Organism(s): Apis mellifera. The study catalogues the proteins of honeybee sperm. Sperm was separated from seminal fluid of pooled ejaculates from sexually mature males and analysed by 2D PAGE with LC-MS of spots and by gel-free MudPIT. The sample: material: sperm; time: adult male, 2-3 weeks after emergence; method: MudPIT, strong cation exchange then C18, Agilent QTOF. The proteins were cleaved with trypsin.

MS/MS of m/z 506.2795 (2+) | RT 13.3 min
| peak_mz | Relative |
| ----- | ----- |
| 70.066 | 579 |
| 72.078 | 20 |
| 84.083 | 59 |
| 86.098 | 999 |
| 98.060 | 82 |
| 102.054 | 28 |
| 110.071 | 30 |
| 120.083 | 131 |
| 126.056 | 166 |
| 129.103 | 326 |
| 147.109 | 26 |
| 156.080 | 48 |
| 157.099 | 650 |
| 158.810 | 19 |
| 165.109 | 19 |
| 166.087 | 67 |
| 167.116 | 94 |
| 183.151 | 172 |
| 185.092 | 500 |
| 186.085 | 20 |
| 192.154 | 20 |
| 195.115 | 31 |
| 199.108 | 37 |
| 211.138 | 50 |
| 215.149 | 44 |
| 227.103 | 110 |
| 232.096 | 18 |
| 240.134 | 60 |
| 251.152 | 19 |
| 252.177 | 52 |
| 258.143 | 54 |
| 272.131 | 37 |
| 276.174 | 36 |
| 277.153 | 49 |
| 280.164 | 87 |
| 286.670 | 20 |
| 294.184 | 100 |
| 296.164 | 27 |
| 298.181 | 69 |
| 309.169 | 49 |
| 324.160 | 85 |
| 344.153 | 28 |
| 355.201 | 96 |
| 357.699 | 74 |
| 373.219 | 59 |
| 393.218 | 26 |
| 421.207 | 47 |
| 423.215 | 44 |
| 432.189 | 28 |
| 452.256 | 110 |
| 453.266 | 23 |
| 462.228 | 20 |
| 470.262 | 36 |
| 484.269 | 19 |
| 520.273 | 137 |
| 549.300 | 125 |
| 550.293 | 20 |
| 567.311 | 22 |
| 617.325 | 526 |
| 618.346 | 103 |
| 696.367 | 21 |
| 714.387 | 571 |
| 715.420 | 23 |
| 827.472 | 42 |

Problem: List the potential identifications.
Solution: SPIPPPEKF
How sure: near certain
Next best: -

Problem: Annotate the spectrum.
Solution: Imm-P (70.066); Imm-K-17 (84.083); Imm-L/I (86.098); Imm-E (102.054); Imm-F (120.083); a2 (157.099); y1 (166.087); PP-28 internal (167.116); b2 (185.092); PP internal (195.115); PE-28 internal (199.108); PE internal (227.103); EK-18 internal (240.134); EK internal (258.143); y2-18 (276.174); y2-17 (277.153); b3-18 (280.164); y2 (294.184); b3 (298.181); y5^2+ (309.169); PPE internal (324.160); PEK internal (355.201); y6^2+ (357.699); PPPE internal (421.207); y3 (423.215); PPEK internal (452.256); PPEK internal M+1 (453.266); y4 (520.273); PPPEK internal (549.300); y5 (617.325); y6-18 (696.367); y6 (714.387); y7 (827.472)